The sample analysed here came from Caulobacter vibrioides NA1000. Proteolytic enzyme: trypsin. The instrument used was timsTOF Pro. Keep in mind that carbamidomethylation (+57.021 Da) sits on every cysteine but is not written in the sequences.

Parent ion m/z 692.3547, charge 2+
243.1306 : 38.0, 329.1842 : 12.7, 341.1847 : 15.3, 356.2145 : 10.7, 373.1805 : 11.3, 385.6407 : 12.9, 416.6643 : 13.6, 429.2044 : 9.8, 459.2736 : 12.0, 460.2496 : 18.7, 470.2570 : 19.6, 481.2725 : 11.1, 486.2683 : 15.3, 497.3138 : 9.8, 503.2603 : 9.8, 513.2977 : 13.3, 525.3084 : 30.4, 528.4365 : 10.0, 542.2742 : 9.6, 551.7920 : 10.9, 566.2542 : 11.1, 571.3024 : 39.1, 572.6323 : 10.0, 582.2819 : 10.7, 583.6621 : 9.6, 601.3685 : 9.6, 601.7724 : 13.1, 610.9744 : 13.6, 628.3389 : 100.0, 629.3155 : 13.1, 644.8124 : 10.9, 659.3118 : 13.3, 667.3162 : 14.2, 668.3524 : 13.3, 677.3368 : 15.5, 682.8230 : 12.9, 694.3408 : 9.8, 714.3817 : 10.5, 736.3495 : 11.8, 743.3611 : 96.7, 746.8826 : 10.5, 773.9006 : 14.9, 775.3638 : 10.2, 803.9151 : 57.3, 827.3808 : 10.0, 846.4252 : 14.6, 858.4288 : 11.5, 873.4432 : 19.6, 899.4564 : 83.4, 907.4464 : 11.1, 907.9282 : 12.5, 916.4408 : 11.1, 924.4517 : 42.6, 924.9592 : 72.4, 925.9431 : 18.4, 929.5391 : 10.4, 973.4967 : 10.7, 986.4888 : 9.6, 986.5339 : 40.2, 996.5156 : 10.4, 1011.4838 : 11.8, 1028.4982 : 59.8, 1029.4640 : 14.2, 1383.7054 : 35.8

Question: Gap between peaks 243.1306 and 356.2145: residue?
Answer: The observed gap, 113.0839, agrees with the residue mass of leucine or isoleucine (L/I), 113.0841.

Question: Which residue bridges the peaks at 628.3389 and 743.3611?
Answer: The separation is 115.0222, consistent with aspartate (D) at residue mass 115.0269.

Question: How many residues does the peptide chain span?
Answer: 13 residues long.

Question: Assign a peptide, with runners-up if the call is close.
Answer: LELEGVDPADVAR (high, 99%)

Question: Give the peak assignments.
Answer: 628.3389 -> y6, 743.3611 -> y7, 899.4564 -> y9, 1028.4982 -> y10, 924.4517 -> b9, 571.3024 -> y11(2+), 243.1306 -> b2, 1383.7054 -> parent, 460.2496 -> y4, 1011.4838 -> y10-NH3, 356.2145 -> b3, 542.2742 -> b5

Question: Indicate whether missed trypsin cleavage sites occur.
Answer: Missed cleavages: none.

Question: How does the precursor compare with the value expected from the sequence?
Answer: The m/z calculates to 692.3594, so the error is -6.7 ppm.

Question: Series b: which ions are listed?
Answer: b2, b3, b5 and b9.

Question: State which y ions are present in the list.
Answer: y4, y6, y7, y9, y10 and y11.